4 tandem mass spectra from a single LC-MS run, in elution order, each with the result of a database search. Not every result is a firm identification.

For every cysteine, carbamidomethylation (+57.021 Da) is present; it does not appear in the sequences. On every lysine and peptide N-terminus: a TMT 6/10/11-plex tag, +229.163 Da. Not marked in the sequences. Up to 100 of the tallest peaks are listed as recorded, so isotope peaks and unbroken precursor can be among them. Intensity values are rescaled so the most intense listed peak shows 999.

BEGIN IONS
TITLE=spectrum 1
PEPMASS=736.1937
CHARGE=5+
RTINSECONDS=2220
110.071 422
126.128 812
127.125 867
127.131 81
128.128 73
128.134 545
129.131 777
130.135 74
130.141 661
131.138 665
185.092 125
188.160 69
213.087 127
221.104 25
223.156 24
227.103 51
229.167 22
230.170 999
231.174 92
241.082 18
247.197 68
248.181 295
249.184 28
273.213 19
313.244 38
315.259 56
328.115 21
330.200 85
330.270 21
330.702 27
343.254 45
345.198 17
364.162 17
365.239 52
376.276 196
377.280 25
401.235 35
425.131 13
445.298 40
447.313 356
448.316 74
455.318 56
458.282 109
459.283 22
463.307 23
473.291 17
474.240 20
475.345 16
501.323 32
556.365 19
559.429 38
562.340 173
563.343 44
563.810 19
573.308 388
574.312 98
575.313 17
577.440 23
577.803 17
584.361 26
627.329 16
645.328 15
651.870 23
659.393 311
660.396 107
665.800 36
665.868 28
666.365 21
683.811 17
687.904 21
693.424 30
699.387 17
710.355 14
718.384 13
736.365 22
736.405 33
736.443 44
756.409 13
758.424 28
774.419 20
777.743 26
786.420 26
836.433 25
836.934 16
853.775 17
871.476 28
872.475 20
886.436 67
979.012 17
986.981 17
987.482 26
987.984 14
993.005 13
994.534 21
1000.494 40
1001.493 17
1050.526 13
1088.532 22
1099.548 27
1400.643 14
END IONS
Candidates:
1) IDDPTDSKPEDWDKPEHIPDPDAK, 0.90
Formula: C152[13C]16H258N34[15N]4O53
Precursor mass error: +6.6 ppm
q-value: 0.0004
Protein: Calreticulin (CALR, P27797)
Peak identities: immonium H 110.071; reporter 126.128; reporter 127.125; reporter 127.131; reporter 128.128; reporter 128.134; reporter 129.131; reporter 130.135; reporter 130.141; reporter 131.138; int. DP-CO 185.092; int. DP 213.087; int. PE 227.103; tag ion 230.170; tag ion iso1 231.174; a1+ 315.259; int. DDP 328.115; y4++ 330.200; y4++ iso1 330.702; b1+ 343.254; int. PEH 364.162; y1+ 376.276; y1+ iso1 377.280; int. SK 445.298; y2+ 447.313; y2+ iso1 448.316; int. KP 455.318; b2+ 458.282; b2+ iso1 459.283; int. DK 473.291; y3+ 562.340; y3+ iso1 563.343; b3+ 573.308; b3+ iso1 574.312; b3+ iso2 575.313; int. KPE 584.361; y4+ 659.393; y4+ iso1 660.396; b8++ 665.868; b8++ iso1 666.365; int. KPED 699.387; y5-H2O+ 756.409; int. PTDSK 758.424; y5+ 774.419; b11++ 836.433; b11++ iso1 836.934; y6+ 871.476; y6+ iso1 872.475; b6+ 886.436; b13++ 986.981; b13++ iso1 987.482; b13++ iso2 987.984; y13-H2O++ 994.534; int. PEDWDK 1000.494; int. PEDWDK iso1 1001.493

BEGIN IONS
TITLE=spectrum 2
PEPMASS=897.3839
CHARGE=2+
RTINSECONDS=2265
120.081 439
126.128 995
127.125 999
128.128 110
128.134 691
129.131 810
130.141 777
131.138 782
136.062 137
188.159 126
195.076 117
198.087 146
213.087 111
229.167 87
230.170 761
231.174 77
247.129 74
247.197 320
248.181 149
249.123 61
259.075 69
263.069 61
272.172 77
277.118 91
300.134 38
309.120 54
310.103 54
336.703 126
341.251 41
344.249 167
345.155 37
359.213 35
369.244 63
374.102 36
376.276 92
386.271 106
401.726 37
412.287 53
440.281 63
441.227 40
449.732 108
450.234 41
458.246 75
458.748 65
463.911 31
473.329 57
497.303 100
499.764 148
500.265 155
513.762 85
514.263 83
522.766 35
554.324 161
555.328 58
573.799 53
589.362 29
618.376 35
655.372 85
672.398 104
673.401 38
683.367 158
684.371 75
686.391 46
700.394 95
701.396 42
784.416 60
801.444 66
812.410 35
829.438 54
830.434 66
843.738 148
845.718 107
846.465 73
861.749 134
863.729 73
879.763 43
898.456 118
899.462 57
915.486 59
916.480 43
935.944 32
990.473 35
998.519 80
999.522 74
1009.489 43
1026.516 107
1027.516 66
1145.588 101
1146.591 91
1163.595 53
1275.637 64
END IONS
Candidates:
1) RAGGEES[Phospho]QFEM[Oxidation]DI, 0.85
Formula: C68[13C]4H114N18[15N]O30PS
Precursor mass error: -0.5 ppm
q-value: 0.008
Protein: Eukaryotic translation initiation factor 4E-binding protein 1 (EIF4EBP1, Q13541)
Peak identities: immonium F 120.081; reporter 126.128; reporter 127.125; reporter 128.128; reporter 128.134; reporter 129.131; reporter 130.141; reporter 131.138; tag ion 230.170; tag ion iso1 231.174; y2+ 247.129; b1+ 386.271; b2-NH3+ 440.281; b7-H3PO4++ 449.732; b7-H3PO4++ iso1 450.234; b3-NH3+ 497.303; b8-H3PO4++ 513.762; b8-H3PO4++ iso1 514.263; b4-NH3+ 554.324; b4-NH3+ iso1 555.328; a5+ 672.398; a5+ iso1 673.401; b5-NH3+ 683.367; b5-NH3+ iso1 684.371; b5+ 700.394; b5+ iso1 701.396; a6+ 801.444; b6-NH3+ 812.410; b6+ 829.438; b8-H3PO4+ 1026.516; b8-H3PO4+ iso1 1027.516

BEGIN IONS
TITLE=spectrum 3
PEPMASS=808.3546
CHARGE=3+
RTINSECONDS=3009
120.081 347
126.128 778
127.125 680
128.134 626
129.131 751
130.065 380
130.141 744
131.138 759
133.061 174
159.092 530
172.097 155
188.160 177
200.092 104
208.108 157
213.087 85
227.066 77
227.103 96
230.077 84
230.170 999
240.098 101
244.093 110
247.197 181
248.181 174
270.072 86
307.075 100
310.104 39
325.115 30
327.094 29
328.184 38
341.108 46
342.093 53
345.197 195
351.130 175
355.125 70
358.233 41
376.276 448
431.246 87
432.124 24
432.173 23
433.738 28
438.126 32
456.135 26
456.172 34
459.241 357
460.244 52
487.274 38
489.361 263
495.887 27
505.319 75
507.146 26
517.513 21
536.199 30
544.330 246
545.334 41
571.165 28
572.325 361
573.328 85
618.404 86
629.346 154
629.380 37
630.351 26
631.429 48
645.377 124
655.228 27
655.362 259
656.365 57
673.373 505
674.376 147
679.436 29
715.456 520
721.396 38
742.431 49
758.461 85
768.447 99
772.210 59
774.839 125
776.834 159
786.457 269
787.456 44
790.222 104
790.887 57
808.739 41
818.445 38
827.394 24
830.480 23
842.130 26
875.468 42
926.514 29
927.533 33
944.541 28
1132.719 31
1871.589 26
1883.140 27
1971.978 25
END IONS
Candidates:
1) DNLTLWTSDQQDDDGGEGNN, 0.85
Formula: C95[13C]4H148N27[15N]O43
Precursor mass error: +2.5 ppm
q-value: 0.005
Protein: 14-3-3 protein gamma (YWHAG, P61981)
Peak identities: reporter 126.128; reporter 127.125; reporter 128.134; reporter 129.131; reporter 130.141; reporter 131.138; y1+ 133.061; immonium W 159.092; y2-NH3+ 230.077; tag ion 230.170; int. GGE 244.093; b1+ 345.197; a2+ 431.246; int. TSDQ 432.173; b2+ 459.241; b2+ iso1 460.244; a3+ 544.330; a3+ iso1 545.334; b3+ 572.325; b3+ iso1 573.328; a4+ 645.377; b4-H2O+ 655.362; b4-H2O+ iso1 656.365; b4+ 673.373; b4+ iso1 674.376; a5+ 758.461; b5-H2O+ 768.447; b5+ 786.457; b5+ iso1 787.456

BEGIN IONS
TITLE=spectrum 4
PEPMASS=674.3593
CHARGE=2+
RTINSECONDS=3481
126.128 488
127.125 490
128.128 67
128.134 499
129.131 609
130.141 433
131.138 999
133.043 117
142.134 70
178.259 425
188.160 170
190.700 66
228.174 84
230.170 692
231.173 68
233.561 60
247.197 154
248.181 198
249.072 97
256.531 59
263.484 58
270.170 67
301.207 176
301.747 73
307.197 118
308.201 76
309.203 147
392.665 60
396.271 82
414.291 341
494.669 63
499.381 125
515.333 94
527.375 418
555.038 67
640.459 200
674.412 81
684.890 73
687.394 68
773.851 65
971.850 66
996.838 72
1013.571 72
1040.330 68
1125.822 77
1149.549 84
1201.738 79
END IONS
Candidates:
1) ALLLLCGEDD, 0.55
Peak identities: reporter 126.128; reporter 127.125; reporter 128.128; reporter 128.134; reporter 129.131; reporter 130.141; reporter 131.138; immonium C(cam) 133.043; tag ion 230.170; tag ion iso1 231.173; y2+ 249.072; b1+ 301.207; b2+ 414.291; a3+ 499.381; b3+ 527.375; b4+ 640.459

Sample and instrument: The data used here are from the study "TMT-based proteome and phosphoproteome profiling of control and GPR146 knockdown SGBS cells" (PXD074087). The sample analysed here came from Homo sapiens. Urea lysis, TCEP/chloroacetamide, Lys-C/trypsin digestion, HLB desalting; TiO2 phosphopeptide enrichment; TMT6plex labelling, pooling, high-pH RP fractionation; nLC1000 with 50 cm EasySpray C18, 70 min gradient, Orbitrap Fusion Lumos DDA positive mode, HCD. Recorded for this sample: strain: SGBS; material: preadipocyte cells; extract: TiO2-enriched phosphopeptides; multiplexed conditions: control and GPR146 knockdown, 3 replicates each. Peptides were produced with trypsin as the protease. Fragmentation: HCD; instrument: Orbitrap Fusion Lumos.